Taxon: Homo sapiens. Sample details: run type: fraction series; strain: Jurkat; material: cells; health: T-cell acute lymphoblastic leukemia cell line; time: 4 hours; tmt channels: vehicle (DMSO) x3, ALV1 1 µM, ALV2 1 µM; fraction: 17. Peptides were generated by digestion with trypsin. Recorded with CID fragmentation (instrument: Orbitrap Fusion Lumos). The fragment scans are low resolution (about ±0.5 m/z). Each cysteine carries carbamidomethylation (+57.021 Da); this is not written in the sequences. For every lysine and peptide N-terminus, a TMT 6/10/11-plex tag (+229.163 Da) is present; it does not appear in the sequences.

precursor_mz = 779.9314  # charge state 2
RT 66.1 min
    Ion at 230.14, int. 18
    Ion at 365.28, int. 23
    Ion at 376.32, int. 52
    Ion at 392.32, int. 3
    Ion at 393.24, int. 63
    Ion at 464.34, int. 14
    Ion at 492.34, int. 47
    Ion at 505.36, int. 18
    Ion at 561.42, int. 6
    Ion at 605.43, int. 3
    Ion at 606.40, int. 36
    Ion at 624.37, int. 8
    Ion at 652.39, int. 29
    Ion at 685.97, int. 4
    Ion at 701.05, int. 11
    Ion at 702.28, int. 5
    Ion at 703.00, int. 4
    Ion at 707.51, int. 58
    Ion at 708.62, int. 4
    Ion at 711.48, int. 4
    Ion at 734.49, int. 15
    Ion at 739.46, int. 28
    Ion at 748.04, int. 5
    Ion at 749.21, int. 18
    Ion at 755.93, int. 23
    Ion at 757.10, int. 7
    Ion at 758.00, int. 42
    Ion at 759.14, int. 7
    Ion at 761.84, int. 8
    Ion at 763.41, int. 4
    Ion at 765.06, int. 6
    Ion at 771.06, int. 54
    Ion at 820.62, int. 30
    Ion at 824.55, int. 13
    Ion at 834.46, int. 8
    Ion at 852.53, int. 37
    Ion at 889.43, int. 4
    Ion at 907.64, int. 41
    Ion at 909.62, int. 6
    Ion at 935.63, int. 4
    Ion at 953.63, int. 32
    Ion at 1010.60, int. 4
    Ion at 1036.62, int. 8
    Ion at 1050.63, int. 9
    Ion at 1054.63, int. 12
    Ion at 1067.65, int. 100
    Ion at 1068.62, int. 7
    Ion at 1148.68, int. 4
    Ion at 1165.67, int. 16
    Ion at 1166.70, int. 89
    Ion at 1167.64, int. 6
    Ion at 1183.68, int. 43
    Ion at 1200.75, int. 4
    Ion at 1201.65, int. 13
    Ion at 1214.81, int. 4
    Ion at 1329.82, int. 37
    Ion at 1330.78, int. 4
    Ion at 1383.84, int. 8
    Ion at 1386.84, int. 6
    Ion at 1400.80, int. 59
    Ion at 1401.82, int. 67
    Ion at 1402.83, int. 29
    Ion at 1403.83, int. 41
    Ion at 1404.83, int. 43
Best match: YVCSLTTEK - 99%
Precursor mass error: +0.3 ppm
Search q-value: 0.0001
Taxon: Homo sapiens
Order not shown by the fragments: none
Fragment matches: 1067.65 -> y7, 1166.70 -> y8, 393.24 -> b1, 707.51 -> y4, 771.06 -> prec-H2O^2, 376.32 -> y1, 492.34 -> b2, 1183.68 -> b8, 907.64 -> y6, 852.53 -> b5, 606.40 -> y3, 953.63 -> b6, 820.62 -> y5, 652.39 -> b3, 739.46 -> b4, 365.28 -> a1, 505.36 -> y2, 1165.67 -> b8-H2O, 464.34 -> a2, 824.55 -> a5, 1054.63 -> b7, 1050.63 -> y7-NH3, 1036.62 -> b7-H2O, 834.46 -> b5-H2O, 624.37 -> a3, 1068.62 -> y7 isotope, 1167.64 -> y8 isotope, 711.48 -> a4, 708.62 -> y4 isotope, 1148.68 -> y8-H2O, 935.63 -> b6-H2O